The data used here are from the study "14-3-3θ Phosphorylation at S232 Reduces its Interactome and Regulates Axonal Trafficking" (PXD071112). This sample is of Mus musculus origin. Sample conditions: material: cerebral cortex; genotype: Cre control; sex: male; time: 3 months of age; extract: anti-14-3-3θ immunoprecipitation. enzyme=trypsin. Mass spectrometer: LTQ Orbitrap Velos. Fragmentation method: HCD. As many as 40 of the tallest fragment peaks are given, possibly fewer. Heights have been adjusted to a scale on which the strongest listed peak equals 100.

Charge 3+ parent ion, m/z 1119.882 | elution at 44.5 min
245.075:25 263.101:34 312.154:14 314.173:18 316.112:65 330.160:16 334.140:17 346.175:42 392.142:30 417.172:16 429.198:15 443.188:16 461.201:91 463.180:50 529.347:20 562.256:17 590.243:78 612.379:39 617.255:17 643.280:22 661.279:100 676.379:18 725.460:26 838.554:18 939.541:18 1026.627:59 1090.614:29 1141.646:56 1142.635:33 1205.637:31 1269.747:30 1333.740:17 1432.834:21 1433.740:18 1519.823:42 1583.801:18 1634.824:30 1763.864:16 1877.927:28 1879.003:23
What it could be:
1) [+26.0157]-TAFDEAIAELDTLNEDSYKDSTLIM[+15.9949]QLLR (0.40)
2) another sequence or form (0.60)
Neutral mass: 3356.624 Da
Peak identities: int(DEA) at 316.112, int(AFD) at 334.140, b3+ at 346.175, int(FDE) at 392.142, int(DEAI) at 429.198, b4-H2O+ at 443.188, b4+ at 461.201, int(AFDE) at 463.180, y4+ at 529.347, b5+ at 590.243, y5-CH4SO+ at 612.379, b6-H2O+ at 643.280, b6+ at 661.279, y5+ at 676.379, y6-CH4SO+ at 725.460, y9-CH4SO+ at 1026.627, y9+ at 1090.614, y10-CH4SO+ at 1141.646, y10+ at 1205.637, y11-CH4SO+ at 1269.747, y11+ at 1333.740